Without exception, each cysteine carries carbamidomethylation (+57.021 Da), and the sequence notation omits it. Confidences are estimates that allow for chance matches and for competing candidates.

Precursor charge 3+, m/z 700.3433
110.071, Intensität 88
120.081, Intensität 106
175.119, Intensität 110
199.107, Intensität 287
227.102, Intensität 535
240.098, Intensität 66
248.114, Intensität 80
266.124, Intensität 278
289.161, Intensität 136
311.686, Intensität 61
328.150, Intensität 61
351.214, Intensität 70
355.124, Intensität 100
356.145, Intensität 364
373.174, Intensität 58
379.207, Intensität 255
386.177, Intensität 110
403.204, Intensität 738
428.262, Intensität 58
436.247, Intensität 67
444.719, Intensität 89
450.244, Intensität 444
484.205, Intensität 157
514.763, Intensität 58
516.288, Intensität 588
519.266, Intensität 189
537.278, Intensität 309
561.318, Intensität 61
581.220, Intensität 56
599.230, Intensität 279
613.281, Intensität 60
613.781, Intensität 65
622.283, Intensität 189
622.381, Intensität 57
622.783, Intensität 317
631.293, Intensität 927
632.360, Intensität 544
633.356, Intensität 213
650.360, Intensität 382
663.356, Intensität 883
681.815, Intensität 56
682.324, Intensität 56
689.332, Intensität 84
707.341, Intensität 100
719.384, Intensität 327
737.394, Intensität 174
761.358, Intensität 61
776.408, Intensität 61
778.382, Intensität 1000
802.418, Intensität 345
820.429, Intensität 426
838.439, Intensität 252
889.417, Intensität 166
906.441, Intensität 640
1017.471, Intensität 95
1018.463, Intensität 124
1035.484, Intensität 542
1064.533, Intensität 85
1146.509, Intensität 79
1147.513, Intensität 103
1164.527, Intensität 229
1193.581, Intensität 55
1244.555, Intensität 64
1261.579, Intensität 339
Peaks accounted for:
- 110.071: imm(H)
- 120.081: imm(F)
- 175.119: y1
- 199.107: internal-TP
- 227.102: internal-PE
- 248.114: b3-H2O
- 266.124: b3
- 289.161: y2
- 328.150: internal-TPE
- 351.214: a4
- 356.145: internal-PEE
- 379.207: b4
- 386.177: y3-NH3
- 403.204: y3
- 444.719: y7-H2O++
- 450.244: b5
- 484.205: internal-PEEQ
- 516.288: y4
- 519.266: b6-H2O
- 537.278: b6
- 599.230: internal-PEEQD
- 622.283: y10-H2O++
- 622.783: y10-NH3++
- 631.293: y10++
- 650.360: b7
- 663.356: y5
- 681.815: y11++
- 719.384: b8-H2O
- 737.394: b8
- 761.358: y6-NH3
- 778.382: y6
- 820.429: b9-H2O
- 838.439: b9
- 889.417: y7-NH3
- 906.441: y7
- 1017.471: y8-H2O
- 1018.463: y8-NH3
- 1035.484: y8
- 1064.533: b11
- 1146.509: y9-H2O
- 1147.513: y9-H2O M+1
- 1164.527: y9
- 1193.581: b12
- 1244.555: y10-NH3
- 1261.579: y10
Peptide call: GAHLASISTPEEQDFINNR
Probability: 99%
Intensity explained: 85%; Taxon: Homo sapiens; Observed mass: 2098.008 Da

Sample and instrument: The sample was obtained from Homo sapiens. Fragmentation technique: HCD.